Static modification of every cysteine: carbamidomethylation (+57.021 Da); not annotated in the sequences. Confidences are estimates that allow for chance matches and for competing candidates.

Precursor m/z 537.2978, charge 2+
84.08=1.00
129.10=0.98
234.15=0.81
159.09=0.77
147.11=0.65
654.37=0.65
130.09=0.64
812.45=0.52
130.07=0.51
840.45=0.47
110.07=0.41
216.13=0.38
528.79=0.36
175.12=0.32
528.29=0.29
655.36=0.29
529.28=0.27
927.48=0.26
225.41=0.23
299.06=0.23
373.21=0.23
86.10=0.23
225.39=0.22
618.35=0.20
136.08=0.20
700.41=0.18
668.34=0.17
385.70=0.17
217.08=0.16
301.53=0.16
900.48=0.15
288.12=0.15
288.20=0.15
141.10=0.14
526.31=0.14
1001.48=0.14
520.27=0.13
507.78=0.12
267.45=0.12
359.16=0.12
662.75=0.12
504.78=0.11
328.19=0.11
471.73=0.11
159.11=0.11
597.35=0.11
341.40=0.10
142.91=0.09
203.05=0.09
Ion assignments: 84.08 is imm K-17, 86.10 is imm L/I, 129.10 is y1-18, 130.09 is y1-17, 147.11 is y1, 159.09 is imm W, 216.13 is y2-18, 234.15 is y2, 526.31 is b4, 528.29 is precursor-18^2, 528.79 is precursor-17^2, 597.35 is b5, 654.37 is b6, 812.45 is a7, 840.45 is b7, 927.48 is b8
Sequence: RLQQAGWSK (confident)
Mods: none
Elemental formula: C47H76N16O13
Precursor error: +3.0 ppm
Backbone bonds with an ion: 5 of 8
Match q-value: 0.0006
From protein: Demethylmenaquinone methyltransferase (menG, A0ABY6I9N3)
Protein positions: 203-211
Taxon: Streptomyces peucetius
Stretches of unproven order: R1-Q4

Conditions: The analysed material came from Streptomyces peucetius subsp. caesius. The peptides result from digestion with trypsin. Tandem mass spectra were obtained on Q Exactive HF by means of HCD fragmentation.